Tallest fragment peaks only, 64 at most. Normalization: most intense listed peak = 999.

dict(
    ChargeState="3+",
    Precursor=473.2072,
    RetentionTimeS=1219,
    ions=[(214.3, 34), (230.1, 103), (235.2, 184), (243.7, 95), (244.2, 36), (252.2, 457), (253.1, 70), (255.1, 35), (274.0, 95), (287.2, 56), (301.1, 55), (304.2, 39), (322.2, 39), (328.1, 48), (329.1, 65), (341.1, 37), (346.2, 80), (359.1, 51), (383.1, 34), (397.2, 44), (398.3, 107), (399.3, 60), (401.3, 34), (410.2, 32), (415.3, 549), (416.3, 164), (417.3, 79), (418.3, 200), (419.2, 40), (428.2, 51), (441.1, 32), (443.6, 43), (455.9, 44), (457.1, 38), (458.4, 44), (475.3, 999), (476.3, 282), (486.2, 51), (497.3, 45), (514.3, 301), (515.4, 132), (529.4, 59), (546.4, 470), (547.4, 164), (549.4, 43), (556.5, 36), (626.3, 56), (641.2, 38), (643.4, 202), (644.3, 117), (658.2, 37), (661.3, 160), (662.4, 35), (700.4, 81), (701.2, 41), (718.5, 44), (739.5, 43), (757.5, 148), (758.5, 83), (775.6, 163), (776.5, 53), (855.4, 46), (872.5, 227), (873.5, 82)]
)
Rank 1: NHYVEGGDAGNRE
Confidence: 99%
Explained intensity: 77%
Precursor neutral mass: 1416.600 Da
What each peak is: 235.2 b2-NH3 | 252.2 b2 | 274.0 y5++ | 287.2 y2-NH3 | 398.3 b3-NH3 | 401.3 y3-NH3 | 415.3 b3 | 416.3 b3 isotope | 418.3 y3 | 419.2 y3 isotope | 475.3 y4 | 476.3 y4 isotope | 497.3 b4-NH3 | 514.3 b4 | 515.4 b4 isotope | 529.4 y5-NH3 | 546.4 y5 | 547.4 y5 isotope | 626.3 b5-NH3 | 643.4 b5 | 661.3 y6 | 662.4 y6 isotope | 700.4 b6 | 701.2 b6 isotope | 718.5 y7 | 757.5 b7 | 758.5 b7 isotope | 775.6 y8 | 776.5 y8 isotope | 872.5 b8 | 873.5 b8 isotope

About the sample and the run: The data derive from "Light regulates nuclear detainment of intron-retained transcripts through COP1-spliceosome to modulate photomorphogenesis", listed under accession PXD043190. The sample under study is from Arabidopsis thaliana. Sample conditions: genotype: DCS4 overexpression (Flag tag); treatment: immunoprecipitation bait DCS4 (Flag tag). Proteolytic enzyme: trypsin. Tandem mass spectra were obtained on Orbitrap Fusion by means of HCD fragmentation. Fragments were measured at unit resolution, so match them within 0.5 m/z.